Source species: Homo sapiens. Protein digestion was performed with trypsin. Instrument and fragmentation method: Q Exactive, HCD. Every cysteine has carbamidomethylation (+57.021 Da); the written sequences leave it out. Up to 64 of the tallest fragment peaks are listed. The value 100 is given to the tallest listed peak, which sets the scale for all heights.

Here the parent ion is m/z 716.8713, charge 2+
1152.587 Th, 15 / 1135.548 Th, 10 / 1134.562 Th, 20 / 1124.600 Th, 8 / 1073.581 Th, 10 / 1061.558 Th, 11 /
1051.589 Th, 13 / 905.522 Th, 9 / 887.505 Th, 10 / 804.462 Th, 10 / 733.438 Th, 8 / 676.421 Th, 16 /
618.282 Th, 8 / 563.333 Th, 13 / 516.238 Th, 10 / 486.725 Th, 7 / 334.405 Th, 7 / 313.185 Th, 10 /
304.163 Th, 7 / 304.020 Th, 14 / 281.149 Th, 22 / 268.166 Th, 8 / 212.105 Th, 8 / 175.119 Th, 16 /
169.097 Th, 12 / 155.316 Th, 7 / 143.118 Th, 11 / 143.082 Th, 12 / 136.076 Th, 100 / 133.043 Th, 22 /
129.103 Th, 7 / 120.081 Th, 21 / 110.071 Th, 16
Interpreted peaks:
  281.149 y2
  143.082 b2
  313.185 b4
  563.333 b6
  676.421 b7
  733.438 b8
  804.462 b9
  905.522 b10
  1152.587 b12
  887.505 b10-H2O
  1134.562 b12-H2O
  110.071 immonium H
  133.043 immonium C(cam)
  136.076 immonium Y
First choice: AAGIIHLGATSCYV - firm, 99%
Modified residues: only the fixed ones
Molecular formula: C63H101N17O19S
Calculated mass: 1431.7180 Da
Bonds covered: 8 of 13
From protein: Adenylosuccinate lyase (ADSL, P30566)
Protein positions: 102-115
Taxon: Homo sapiens
Neutral mass: 1431.728 Da
Peptide ends: one end was not made by the enzyme
Stretches of unproven order: G3-I4, I5-H6, S11-C12, Y13-V14